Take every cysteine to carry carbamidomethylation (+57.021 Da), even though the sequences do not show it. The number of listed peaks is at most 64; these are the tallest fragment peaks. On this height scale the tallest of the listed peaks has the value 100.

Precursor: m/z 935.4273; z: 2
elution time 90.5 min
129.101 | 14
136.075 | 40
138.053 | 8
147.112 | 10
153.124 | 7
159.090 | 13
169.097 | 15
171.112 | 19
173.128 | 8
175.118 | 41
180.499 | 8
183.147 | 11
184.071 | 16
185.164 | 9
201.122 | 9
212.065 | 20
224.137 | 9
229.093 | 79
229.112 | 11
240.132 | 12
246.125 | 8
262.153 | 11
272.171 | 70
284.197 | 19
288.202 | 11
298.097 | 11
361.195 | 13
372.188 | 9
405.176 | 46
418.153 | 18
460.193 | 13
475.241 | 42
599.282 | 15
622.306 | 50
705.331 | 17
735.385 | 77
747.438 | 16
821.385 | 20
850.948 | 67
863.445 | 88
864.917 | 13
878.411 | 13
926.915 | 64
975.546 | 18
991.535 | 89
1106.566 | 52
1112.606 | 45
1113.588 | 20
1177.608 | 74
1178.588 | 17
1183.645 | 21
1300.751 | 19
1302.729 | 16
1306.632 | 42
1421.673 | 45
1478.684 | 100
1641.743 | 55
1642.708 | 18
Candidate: NNYGDEADKQLFNWR
Confidence in the match: 99%
Could also be: none in contention
Error: -2.2 ppm; Matched intensity: 60%; Source protein: Uncharacterized protein (MEDL_50208, A0A8S3TVX0); Order not fixed by the main ion series: none
Explained peaks:
129.101 | 14 ?
136.075 | 40 imm. Y
138.053 | 8 ?
147.112 | 10 ?
153.124 | 7 ?
159.090 | 13 imm. W
169.097 | 15 ?
171.112 | 19 ?
173.128 | 8 ?
175.118 | 41 y1
180.499 | 8 ?
183.147 | 11 ?
184.071 | 16 ?
185.164 | 9 ?
201.122 | 9 ?
212.065 | 20 b2-NH3
224.137 | 9 ?
229.093 | 79 b2
229.112 | 11 ?
240.132 | 12 ?
246.125 | 8 ?
262.153 | 11 ?
272.171 | 70 ?
284.197 | 19 ?
288.202 | 11 ?
298.097 | 11 ?
361.195 | 13 y2
372.188 | 9 internal DKQ
405.176 | 46 ?
418.153 | 18 ?
460.193 | 13 ?
475.241 | 42 y3
599.282 | 15 ?
622.306 | 50 y4
705.331 | 17 ?
735.385 | 77 y5
747.438 | 16 ?
821.385 | 20 y13^2
850.948 | 67 ?
863.445 | 88 y6
864.917 | 13 ?
878.411 | 13 y14^2
926.915 | 64 p-NH3^2
975.546 | 18 ?
991.535 | 89 y7
1106.566 | 52 y8
1112.606 | 45 ?
1113.588 | 20 ?
1177.608 | 74 y9
1178.588 | 17 ?
1183.645 | 21 ?
1300.751 | 19 ?
1302.729 | 16 ?
1306.632 | 42 y10
1421.673 | 45 y11
1478.684 | 100 y12
1641.743 | 55 y13
1642.708 | 18 ?

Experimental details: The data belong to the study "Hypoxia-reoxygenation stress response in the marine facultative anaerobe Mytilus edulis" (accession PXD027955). The sample is from Mytilus edulis. Recorded for this sample: material: digestive gland mitochondria; extract: phosphoprotein enrichment; treatment: hypoxia-reoxygenation (10 min anoxia, 15 min reoxygenation). The proteins were cleaved with trypsin. The instrument in this experiment was Q Exactive.